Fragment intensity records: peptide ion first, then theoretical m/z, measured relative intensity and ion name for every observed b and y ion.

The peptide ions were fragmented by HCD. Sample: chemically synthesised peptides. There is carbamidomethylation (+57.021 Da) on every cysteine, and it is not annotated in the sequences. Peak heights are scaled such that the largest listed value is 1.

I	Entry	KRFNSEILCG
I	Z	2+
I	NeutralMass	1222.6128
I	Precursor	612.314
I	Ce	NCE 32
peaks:
236.070  1.000 <y2> | 349.154  0.166 <y3> | 381.698  0.170 <b6++>
438.240  0.333 <b7++> | 494.782  0.127 <b8++> | 574.798  0.053 <b9++>
762.389  0.628 <b6> | 875.473  0.783 <b7> | 988.557  0.667 <b8>

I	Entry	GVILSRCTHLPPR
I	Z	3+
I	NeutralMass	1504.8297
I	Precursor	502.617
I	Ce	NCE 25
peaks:
157.097  0.170 <b2> | 175.119  0.201 <y1> | 270.181  0.152 <b3>
272.172  0.023 <y2> | 310.187  0.048 <y5++> | 369.224  0.564 <y3>
482.309  0.202 <y4> | 512.771  0.461 <b9++> | 518.777  0.048 <y8++>
562.293  0.425 <y9++> | 569.313  0.291 <b10++> | 618.835  0.763 <y10++>
666.366  0.033 <b12++> | 675.377  1.000 <y11++> | 786.429  0.021 <b7>

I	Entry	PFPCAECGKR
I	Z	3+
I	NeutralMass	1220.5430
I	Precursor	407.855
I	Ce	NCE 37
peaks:
175.119  0.717 <y1> | 245.128  0.209 <b2> | 260.637  0.060 <y4++>
303.214  0.080 <y2> | 325.158  0.016 <y5++> | 342.181  0.014 <b3>
360.235  0.253 <y3> | 360.677  0.041 <y6++> | 440.692  0.174 <y7++>
489.218  0.229 <y8++> | 502.212  0.026 <b4> | 520.266  0.573 <y4>
573.249  0.012 <b5> | 649.309  0.393 <y5> | 720.346  0.849 <y6>
880.376  1.000 <y7> | 977.429  0.031 <y8>

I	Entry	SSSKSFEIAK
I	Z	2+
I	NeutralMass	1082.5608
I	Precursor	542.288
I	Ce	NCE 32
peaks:
147.113  0.694 <y1> | 175.071  0.250 <b2> | 218.150  0.708 <y2>
262.103  0.013 <b3> | 331.234  0.251 <y3> | 377.174  0.050 <b7++>
390.198  0.080 <b4> | 411.740  0.176 <y7++> | 433.716  0.012 <b8++>
455.256  0.531 <y8++> | 460.277  0.079 <y4> | 469.235  0.005 <b9++>
477.230  0.171 <b5> | 498.772  0.422 <y9++> | 607.345  0.178 <y5>
624.299  0.050 <b6> | 694.377  1.000 <y6> | 753.341  0.373 <b7>
822.472  0.222 <y7> | 866.425  0.190 <b8> | 909.504  0.351 <y8>
937.463  0.110 <b9> | 996.536  0.026 <y9>

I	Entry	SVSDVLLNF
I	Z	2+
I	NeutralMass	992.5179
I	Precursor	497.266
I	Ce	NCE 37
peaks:
166.086  1.000 <y1> | 187.108  0.476 <b2> | 274.140  0.151 <b3>
280.129  0.194 <y2> | 389.167  0.354 <b4> | 488.235  0.110 <b5>

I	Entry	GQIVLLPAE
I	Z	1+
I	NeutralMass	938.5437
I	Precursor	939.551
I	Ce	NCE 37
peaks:
148.060  0.020 <y1> | 186.087  0.608 <b2> | 219.098  0.070 <y2>
299.171  1.000 <b3> | 316.150  0.239 <y3> | 398.240  0.287 <b4>
429.234  0.047 <y4> | 511.324  0.086 <b5>

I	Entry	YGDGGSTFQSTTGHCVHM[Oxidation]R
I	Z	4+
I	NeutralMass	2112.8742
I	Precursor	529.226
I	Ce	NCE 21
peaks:
175.119  0.009 <y1> | 221.092  0.154 <b2> | 336.119  0.064 <b3>
338.485  0.008 <y8+++> | 372.168  0.024 <y9+++> | 401.178  0.062 <y10+++>
428.189  0.015 <y6++> | 443.864  0.103 <y11+++> | 450.162  0.016 <b5>
456.700  0.084 <y7++> | 459.213  0.011 <y3> | 492.887  0.136 <y12+++>
507.224  0.179 <y8++> | 526.570  0.024 <y13+++> | 537.194  0.033 <b6>
555.580  0.019 <y14+++> | 557.748  0.240 <y9++> | 574.588  0.047 <y15+++>
593.595  0.112 <y16+++> | 601.264  1.000 <y10++> | 631.937  0.180 <y17+++>
638.242  0.202 <b7> | 650.944  0.167 <y18+++> | 665.293  0.602 <y11++>
718.312  0.015 <y5> | 738.827  0.149 <y12++> | 785.310  0.075 <b8>
789.351  0.033 <y13++> | 832.867  0.020 <y14++> | 861.378  0.011 <y15++>
889.888  0.019 <y16++> | 913.369  0.026 <b9>

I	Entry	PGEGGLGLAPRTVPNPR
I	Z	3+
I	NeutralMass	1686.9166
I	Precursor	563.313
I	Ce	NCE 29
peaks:
155.081  0.137 <b2> | 175.119  0.009 <y1> | 272.172  0.009 <y2>
284.124  0.104 <b3> | 341.146  0.026 <b4> | 386.215  0.003 <y3>
398.167  0.009 <b5> | 468.772  0.020 <y8++> | 483.267  0.039 <y4>
503.277  0.006 <b11++> | 504.291  0.045 <y9++> | 511.251  0.021 <b6>
553.801  0.006 <b12++> | 560.833  0.029 <y10++> | 568.273  0.005 <b7>
582.336  0.003 <y5> | 589.344  0.203 <y11++> | 603.336  0.010 <b13++>
645.886  0.069 <y12++> | 651.862  0.002 <b14++> | 674.396  0.129 <y13++>
681.357  0.011 <b8> | 702.907  0.471 <y14++> | 708.883  0.016 <b15++>
752.394  0.005 <b9> | 757.410  0.004 <b16++> | 767.428  0.376 <y15++>
795.939  1.000 <y16++>

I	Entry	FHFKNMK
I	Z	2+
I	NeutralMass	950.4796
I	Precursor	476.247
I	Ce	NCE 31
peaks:
147.113  0.161 <y1> | 278.153  0.070 <y2> | 285.135  0.964 <b2>
334.183  0.002 <y5++> | 337.674  0.012 <b5++> | 392.196  0.227 <y3>
402.713  1.000 <y6++> | 432.203  0.133 <b3> | 520.291  0.151 <y4>
560.298  0.021 <b4> | 667.360  0.732 <y5> | 674.341  0.031 <b5>
804.419  0.049 <y6> | 805.381  0.053 <b6>

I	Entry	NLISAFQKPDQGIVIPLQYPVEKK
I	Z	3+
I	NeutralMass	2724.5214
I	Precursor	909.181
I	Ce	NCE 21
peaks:
228.134  0.207 <b2> | 275.208  0.042 <y2> | 341.218  0.242 <b3>
428.250  0.055 <b4> | 499.287  0.061 <b5> | 551.319  0.489 <y9++>
600.372  0.074 <y5> | 607.861  0.159 <y10++> | 646.356  0.039 <b6>
650.338  0.182 <b12++> | 657.395  0.075 <y11++> | 706.880  0.346 <b13++>
756.414  0.666 <b14++> | 763.435  0.086 <y6> | 774.414  0.093 <b7>
806.477  0.036 <y14++> | 812.956  0.211 <b15++> | 891.493  0.051 <y7>
902.509  0.060 <b8> | 912.517  0.089 <y16++> | 976.564  0.040 <y17++>
982.054  0.021 <b18++> | 1004.578  0.030 <y8> | 1040.594  0.050 <y18++>
1063.586  0.030 <b19++> | 1101.630  1.000 <y9> | 1114.128  0.116 <y19++>
1149.646  0.080 <y20++> | 1193.162  0.329 <y21++> | 1249.704  0.153 <y22++>
1299.669  0.043 <b12> | 1313.783  0.121 <y11> | 1412.753  0.061 <b13>
1511.822  0.095 <b14> | 1624.906  0.136 <b15>